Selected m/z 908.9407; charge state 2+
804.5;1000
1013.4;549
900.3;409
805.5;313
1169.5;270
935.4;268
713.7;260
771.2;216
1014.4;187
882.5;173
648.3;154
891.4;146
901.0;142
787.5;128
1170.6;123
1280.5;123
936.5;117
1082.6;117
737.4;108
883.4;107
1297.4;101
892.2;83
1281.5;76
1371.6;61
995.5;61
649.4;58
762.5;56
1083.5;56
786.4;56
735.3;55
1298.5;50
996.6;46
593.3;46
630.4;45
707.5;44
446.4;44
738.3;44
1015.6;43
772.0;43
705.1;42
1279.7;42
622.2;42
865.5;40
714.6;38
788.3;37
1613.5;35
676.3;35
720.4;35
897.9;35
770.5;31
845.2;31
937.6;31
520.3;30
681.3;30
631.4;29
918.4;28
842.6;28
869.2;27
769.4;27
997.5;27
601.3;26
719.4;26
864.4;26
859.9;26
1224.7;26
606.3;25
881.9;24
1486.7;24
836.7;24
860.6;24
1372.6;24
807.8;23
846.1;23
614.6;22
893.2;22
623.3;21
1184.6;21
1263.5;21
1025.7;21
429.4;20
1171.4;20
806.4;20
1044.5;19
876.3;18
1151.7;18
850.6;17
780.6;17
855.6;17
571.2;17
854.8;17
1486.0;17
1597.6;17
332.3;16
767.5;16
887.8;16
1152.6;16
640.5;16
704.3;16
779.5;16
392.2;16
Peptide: YIDKQSFMPNFNQGK
Est. probability: 99%
Mods: none; Formula: C82H121N21O24S; Calculated mass: 1815.8614 Da; Error: +3.0 ppm; Share of listed intensity explained: 72%; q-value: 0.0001; Precursor neutral mass: 1815.867 Da; Order not shown by the fragments: Y1-I2, P9-N10, Q13-K15
Annotation:
ion	m/z
y7	804.5
b8	1013.4
prec-H2O++	900.3
y7 M+1	805.5
y10	1169.5
y8	935.4
y12++	713.7
y13++	771.2
b8 M+1	1014.4
b7	882.5
b5	648.3
y7-NH3	787.5
y10 M+1	1170.6
y11-NH3	1280.5
y8 M+1	936.5
y9	1082.6
b7 M+1	883.4
y11	1297.4
y11-NH3 M+1	1281.5
b11	1371.6
b8-H2O	995.5
y9 M+1	1083.5
y7-H2O	786.4
b6	735.3
y11 M+1	1298.5
y5	593.3
b5-H2O	630.4
y4	446.4
y11-H2O	1279.7
y7-NH3 M+1	788.3
b4	520.3
y8-NH3	918.4
b7-H2O	864.4
b11 M+1	1372.6
y3	332.3
b3	392.2

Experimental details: The study's record names Bathymodiolus thermophilus and Bathymodiolus azoricus. Sample conditions: material: gill tissue. Protease used: trypsin. Expect fragment mass errors of up to 0.5 m/z.